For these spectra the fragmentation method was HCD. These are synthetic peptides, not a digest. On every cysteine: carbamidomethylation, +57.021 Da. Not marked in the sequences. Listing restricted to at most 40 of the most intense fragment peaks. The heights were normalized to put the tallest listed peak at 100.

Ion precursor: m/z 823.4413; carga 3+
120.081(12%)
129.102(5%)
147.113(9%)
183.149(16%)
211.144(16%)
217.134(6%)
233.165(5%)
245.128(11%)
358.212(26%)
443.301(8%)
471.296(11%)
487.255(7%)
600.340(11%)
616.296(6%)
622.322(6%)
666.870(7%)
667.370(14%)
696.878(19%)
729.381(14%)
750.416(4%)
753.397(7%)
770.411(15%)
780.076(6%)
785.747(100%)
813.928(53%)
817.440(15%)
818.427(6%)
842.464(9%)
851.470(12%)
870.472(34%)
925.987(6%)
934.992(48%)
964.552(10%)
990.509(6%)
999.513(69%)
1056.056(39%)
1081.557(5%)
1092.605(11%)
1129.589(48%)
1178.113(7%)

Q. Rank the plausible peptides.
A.
#1 LPFLEEISFGGSVQLTKCTTIK (very strong)

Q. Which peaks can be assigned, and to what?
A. 147.11 y(1), 622.32 y(5), 750.42 y(6), 851.47 y(7), 964.55 y(8), 1092.61 y(9), 696.88 y(13)++, 770.41 y(14)++, 813.93 y(15)++, 870.47 y(16)++, 934.99 y(17)++, 999.51 y(18)++, 1056.06 y(19)++, 1129.59 y(20)++, 753.40 y(20)+++, 1178.11 y(21)++, 785.75 y(21)+++, 211.14 b(2), 358.21 b(3), 471.30 b(4), 600.34 b(5), 729.38 b(6), 842.46 b(7), 129.10 y(1)-H2O, 925.99 y(17)-H2O++, 990.51 y(18)-H2O++, 183.15 a(2), 443.30 a(4), 817.44 parent-H2O+++, 217.13 int PF-CO, 245.13 int PF, 487.26 int PFLE, 616.30 int PFLEE, 120.08 immonium F